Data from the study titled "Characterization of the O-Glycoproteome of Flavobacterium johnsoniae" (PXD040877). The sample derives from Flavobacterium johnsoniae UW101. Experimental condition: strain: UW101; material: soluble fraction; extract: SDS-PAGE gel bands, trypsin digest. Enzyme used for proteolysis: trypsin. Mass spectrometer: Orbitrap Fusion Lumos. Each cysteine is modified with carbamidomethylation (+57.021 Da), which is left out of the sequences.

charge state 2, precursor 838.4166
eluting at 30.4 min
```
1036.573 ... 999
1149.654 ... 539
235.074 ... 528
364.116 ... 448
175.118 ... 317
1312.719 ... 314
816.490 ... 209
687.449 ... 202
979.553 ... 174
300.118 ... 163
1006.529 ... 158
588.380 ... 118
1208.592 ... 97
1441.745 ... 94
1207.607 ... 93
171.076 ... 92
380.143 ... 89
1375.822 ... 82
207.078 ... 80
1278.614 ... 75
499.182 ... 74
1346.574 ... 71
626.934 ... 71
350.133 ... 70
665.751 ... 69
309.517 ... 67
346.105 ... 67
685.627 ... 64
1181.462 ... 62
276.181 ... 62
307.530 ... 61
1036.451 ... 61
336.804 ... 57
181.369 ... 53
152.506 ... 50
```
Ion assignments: 175.118 is y1, 588.380 is y5, 687.449 is y6, 816.490 is y7, 979.553 is y8, 1036.573 is y9, 1149.654 is y10, 1312.719 is y11, 235.074 is b2, 364.116 is b3, 171.076 is b2-CH4SO, 300.118 is b3-CH4SO, 346.105 is b3-H2O, 207.078 is a2, 350.133 is int GYE, 380.143 is int SEY
Sequence: M(+15.99)SEYLGYEVTALKR (confidence 0.99)
Theoretical neutral mass: 1674.8287 Da
Precursor mass error: -6.0 ppm
Bonds covered: 9 of 13
Source protein: Pseudouridine synthase (Fjoh_0236, A5FNF2)
Organism: Flavobacterium johnsoniae
Neutral mass: 1674.819 Da
Order not fixed by the main ion series: M1-S2, T10-K13